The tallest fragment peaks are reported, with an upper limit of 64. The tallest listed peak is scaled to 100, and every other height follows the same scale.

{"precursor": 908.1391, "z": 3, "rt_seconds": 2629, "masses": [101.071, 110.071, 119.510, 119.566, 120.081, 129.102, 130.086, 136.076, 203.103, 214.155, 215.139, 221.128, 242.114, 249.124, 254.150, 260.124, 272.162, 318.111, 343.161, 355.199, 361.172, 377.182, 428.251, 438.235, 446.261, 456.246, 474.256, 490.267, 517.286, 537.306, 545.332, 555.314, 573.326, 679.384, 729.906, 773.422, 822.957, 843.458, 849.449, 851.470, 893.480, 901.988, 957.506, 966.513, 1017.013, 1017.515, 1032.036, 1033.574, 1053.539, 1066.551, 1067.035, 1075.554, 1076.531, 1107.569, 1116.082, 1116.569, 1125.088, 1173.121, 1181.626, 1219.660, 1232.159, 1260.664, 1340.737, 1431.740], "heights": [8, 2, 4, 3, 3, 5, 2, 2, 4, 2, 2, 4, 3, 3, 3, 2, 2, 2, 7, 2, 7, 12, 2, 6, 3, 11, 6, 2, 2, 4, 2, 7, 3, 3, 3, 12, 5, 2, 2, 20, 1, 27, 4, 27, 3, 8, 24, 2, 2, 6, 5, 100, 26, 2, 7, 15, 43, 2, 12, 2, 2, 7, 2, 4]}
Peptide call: TTGTLVSMETGVSTPFALVALEERGR
Chance of being right: 0.99
Not ruled out: n/a
Chemical formula: C117H196N32O40S | Bond coverage: 14 of 25 | Protein's organism: Akkermansia muciniphila | Observed mass: 2721.395 Da
Identified fragments:
120.081	imm(F)
203.103	b2
215.139	internal-TL
242.114	b3-H2O
254.150	internal-GTL-H2O
260.124	b3
272.162	internal-GTL
343.161	b4-H2O
361.172	b4
446.261	a5
456.246	b5-H2O
474.256	b5
517.286	y4
545.332	a6
555.314	b6-H2O
573.326	b6
679.384	y12 2+
729.906	y13 2+
773.422	y14 2+
822.957	y15 2+
851.470	y16 2+
893.480	y17-NH3 2+
901.988	y17 2+
957.506	y18-H2O 2+
966.513	y18 2+
1032.036	y19 2+
1066.551	y20-H2O 2+
1067.035	y20-NH3 2+
1075.554	y20 2+
1116.082	y21-H2O 2+
1116.569	y21-NH3 2+
1125.088	y21 2+
1173.121	y22-NH3 2+
1181.626	y22 2+
1232.159	y23 2+
1260.664	y24 2+
1340.737	y12-NH3

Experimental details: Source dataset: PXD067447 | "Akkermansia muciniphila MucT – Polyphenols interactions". The sample comes from Akkermansia muciniphila ATCC BAA-835. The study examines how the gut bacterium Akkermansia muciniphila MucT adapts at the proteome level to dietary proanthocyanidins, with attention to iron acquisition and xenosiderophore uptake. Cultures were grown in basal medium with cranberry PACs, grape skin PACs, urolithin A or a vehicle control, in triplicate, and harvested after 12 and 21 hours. Conditions of this sample: strain: MucT (ATCC BAA-835); material: cells; medium: basal medium; treatment: vehicle control; time: 12 h. The protein sample was treated with trypsin for digestion. Measured on Orbitrap Exploris 480 (HCD).